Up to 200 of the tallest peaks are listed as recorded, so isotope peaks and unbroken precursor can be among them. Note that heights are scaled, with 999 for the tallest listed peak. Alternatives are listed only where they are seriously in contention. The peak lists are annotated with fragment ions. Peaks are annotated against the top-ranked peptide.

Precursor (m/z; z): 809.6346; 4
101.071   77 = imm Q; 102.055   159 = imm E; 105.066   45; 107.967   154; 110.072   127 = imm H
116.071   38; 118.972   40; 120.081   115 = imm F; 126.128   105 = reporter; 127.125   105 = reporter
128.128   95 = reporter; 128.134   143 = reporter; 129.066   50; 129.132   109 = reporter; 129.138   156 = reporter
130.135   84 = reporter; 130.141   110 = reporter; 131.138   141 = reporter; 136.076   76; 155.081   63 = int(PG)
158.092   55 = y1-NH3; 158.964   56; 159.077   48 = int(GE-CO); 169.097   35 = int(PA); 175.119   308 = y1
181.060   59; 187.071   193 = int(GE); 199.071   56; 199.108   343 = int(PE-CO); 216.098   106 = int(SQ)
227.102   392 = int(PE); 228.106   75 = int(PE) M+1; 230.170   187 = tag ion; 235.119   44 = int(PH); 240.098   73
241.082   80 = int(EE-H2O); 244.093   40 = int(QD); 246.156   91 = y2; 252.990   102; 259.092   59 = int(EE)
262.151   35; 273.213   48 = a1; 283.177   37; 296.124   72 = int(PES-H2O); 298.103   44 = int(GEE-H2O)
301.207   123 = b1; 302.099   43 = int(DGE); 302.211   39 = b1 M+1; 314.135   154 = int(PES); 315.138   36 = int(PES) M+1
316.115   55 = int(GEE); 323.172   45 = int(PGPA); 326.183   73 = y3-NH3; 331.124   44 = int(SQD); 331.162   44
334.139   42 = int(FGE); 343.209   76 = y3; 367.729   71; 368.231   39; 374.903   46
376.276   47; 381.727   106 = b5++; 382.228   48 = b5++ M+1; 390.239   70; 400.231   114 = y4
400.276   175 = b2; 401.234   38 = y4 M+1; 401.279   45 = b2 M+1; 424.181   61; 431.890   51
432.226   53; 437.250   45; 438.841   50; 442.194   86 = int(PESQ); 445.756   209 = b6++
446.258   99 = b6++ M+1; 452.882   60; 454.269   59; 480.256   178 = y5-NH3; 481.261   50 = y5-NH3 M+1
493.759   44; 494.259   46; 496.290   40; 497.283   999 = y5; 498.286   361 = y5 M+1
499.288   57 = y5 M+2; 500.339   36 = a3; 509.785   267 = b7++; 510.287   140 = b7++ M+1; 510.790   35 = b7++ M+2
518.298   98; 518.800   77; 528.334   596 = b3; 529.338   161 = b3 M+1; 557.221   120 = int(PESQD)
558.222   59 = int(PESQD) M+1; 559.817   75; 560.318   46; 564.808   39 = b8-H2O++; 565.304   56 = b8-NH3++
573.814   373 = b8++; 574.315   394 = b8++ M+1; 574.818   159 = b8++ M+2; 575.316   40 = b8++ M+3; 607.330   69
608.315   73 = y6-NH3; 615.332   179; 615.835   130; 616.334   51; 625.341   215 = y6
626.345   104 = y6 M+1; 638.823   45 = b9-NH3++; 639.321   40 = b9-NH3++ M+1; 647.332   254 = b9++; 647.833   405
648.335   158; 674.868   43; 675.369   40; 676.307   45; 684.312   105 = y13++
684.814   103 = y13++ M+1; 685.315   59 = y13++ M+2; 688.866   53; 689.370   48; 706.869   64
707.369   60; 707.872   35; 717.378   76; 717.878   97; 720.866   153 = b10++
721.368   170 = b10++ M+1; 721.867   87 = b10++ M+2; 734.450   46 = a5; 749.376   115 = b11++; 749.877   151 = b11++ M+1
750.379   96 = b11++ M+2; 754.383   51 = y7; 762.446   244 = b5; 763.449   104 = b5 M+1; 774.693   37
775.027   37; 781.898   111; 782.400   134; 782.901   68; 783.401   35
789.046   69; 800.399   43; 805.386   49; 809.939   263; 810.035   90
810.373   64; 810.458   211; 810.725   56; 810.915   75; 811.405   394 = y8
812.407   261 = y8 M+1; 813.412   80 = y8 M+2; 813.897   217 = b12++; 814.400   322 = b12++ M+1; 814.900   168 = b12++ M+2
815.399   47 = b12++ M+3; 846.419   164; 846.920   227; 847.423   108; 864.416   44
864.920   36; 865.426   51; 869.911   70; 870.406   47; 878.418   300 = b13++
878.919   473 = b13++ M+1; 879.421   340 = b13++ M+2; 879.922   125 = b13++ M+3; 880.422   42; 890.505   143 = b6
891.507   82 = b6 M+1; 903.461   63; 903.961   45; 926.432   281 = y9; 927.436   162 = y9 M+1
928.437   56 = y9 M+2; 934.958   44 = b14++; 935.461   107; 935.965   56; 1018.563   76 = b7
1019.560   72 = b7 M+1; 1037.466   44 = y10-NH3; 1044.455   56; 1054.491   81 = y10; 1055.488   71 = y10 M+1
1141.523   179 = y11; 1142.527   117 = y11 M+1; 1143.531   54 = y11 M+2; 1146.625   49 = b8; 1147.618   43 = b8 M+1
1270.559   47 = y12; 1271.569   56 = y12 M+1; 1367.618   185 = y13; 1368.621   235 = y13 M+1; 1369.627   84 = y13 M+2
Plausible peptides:
1. [+229.1629]-AVQPHQQQM[+15.9949]FGEELPESQDGEQPGPAR - 0.99
PTMs: a TMT 6/10/11-plex tag on the N-terminus and oxidation on M9; Molecular formula: C134[13C]4H212N39[15N]O48S; Calculated mass: 3234.5203 Da; Mass error: -3.4 ppm; Matched intensity: 74%; Cleavages seen: 25 of 26; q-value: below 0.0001; Protein match: RNA polymerase II subunit A C-terminal domain phosphatase (Ctdp1, Q7TSG2); Protein positions: 798-824; Species: Mus musculus; Neutral mass: 3234.509 Da; Order not fixed by the main ion series: P4-H5

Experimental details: Species of origin: Mus musculus. The sample: material: CD4+ T cell blasts; extract: streptavidin affinity purification; mixed: p110δ-AviTag vs control pull-down, unstimulated vs TCR-stimulated. Digestion of the proteins employed trypsin. Measured on Q Exactive Plus (HCD).